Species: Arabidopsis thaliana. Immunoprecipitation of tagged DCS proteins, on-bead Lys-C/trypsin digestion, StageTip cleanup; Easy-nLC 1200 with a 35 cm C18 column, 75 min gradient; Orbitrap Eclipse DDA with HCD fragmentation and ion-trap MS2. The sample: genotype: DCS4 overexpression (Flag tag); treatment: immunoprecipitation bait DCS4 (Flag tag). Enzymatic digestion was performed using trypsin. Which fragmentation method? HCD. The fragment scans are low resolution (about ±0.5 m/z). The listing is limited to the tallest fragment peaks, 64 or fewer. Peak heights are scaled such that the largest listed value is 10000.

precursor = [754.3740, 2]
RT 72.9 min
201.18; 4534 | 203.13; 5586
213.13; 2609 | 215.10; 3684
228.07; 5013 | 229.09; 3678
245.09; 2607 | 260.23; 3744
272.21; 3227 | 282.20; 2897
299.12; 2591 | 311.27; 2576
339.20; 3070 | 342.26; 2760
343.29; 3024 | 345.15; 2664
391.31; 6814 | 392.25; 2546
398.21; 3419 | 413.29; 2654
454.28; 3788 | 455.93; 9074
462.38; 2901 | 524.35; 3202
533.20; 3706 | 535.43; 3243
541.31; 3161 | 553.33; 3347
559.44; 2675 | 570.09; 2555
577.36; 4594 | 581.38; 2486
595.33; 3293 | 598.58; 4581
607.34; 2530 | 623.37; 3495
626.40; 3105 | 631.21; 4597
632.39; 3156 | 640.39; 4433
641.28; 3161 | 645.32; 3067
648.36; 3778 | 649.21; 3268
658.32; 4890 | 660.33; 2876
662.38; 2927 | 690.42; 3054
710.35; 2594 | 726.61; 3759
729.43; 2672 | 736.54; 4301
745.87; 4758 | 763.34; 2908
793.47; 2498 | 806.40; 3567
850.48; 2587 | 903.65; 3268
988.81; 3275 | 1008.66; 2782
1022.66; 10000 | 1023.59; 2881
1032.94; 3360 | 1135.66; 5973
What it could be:
1) NLYWADSGDLVAIA (confidence 99%)
Modified residues: none
Calculated mass: 1506.7355 Da
Error: -1.3 ppm
Matched intensity: 26%
Bonds covered: 9 of 13
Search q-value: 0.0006
Observed mass: 1506.733 Da
Labelled peaks:
203.13: y2
658.32: y7
228.07: b2
391.31: b3
577.36: b4
648.36: b5
763.34: b6
850.48: b7
1022.66: b9
1135.66: b10
559.44: b4-H2O
392.25: b3 iso1
1023.59: b9 iso1